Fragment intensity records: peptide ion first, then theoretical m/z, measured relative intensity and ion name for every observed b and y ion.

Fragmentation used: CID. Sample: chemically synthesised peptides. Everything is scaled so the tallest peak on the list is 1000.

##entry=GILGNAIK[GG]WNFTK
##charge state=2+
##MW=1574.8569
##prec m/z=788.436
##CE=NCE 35
mz | I | assignment
----- | ----- | -----
248.1605 | 40 | y2
284.1969 | 30 | b3
341.2183 | 20 | b4
395.2289 | 120 | y3
441.2638 | 10 | b8++
455.2613 | 20 | b5
469.2481 | 40 | y6++
509.2718 | 660 | y4
526.2984 | 100 | b6
561.3087 | 40 | y8++
618.3302 | 90 | y9++
639.3824 | 80 | b7
646.8409 | 440 | y10++
695.3511 | 1000 | y5
703.3830 | 780 | y11++
715.3830 | 20 | b12++
759.9250 | 90 | y12++
881.5203 | 310 | b8
937.4890 | 710 | y6
1050.5731 | 440 | y7
1067.5996 | 180 | b9
1121.6102 | 190 | y8
1181.6426 | 70 | b10
1235.6531 | 80 | y9
1292.6746 | 150 | y10
1328.7109 | 80 | b11
1405.7587 | 20 | y11
1429.7587 | 50 | b12

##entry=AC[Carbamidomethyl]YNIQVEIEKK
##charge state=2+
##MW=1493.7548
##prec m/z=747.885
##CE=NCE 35
mz | I | assignment
----- | ----- | -----
232.0750 | 170 | b2
275.2078 | 240 | y2
373.2263 | 20 | y6++
395.1384 | 90 | b3
404.2504 | 160 | y3
493.7977 | 30 | y8++
509.1813 | 190 | b4
517.3344 | 400 | y4
550.8192 | 100 | y9++
622.2654 | 430 | b5
632.3508 | 910 | y10++
646.3770 | 560 | y5
674.8319 | 20 | b11++
712.3661 | 420 | y11++
849.3923 | 150 | b7
873.5040 | 1000 | y7
978.4349 | 130 | b8
986.5881 | 510 | y8
1091.5190 | 150 | b9
1100.6310 | 620 | y9
1220.5616 | 210 | b10
1263.6943 | 640 | y10
1348.6566 | 40 | b11

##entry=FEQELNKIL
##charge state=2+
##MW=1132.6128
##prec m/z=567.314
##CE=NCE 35
mz | I | assignment
----- | ----- | -----
245.1860 | 78 | y2
277.1183 | 52 | b2
373.2809 | 26 | y3
405.1768 | 26 | b3
429.2582 | 26 | y7++
445.2243 | 169 | b7++
493.7795 | 52 | y8++
501.7664 | 1000 | b8++
534.2195 | 39 | b4
600.4079 | 26 | y5
647.3035 | 78 | b5
729.4505 | 39 | y6
761.3464 | 65 | b6
857.5091 | 78 | y7
889.4414 | 390 | b7
1002.5255 | 286 | b8

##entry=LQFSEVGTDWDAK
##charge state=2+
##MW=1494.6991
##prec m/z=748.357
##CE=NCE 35
mz | I | assignment
----- | ----- | -----
218.1499 | 20 | y2
242.1499 | 180 | b2
333.1768 | 50 | y3
389.2183 | 130 | b3
476.2504 | 30 | b4
519.2562 | 130 | y4
605.2930 | 120 | b5
627.7855 | 100 | y11++
634.2831 | 280 | y5
691.8148 | 80 | y12++
704.3614 | 310 | b6
735.3308 | 170 | y6
761.3828 | 30 | b7
792.3522 | 1000 | y7
862.4305 | 40 | b8
891.4207 | 510 | y8
977.4575 | 170 | b9
1020.4633 | 160 | y9
1107.4952 | 380 | y10
1163.5367 | 40 | b10
1254.5637 | 940 | y11
1278.5637 | 90 | b11
1349.6008 | 40 | b12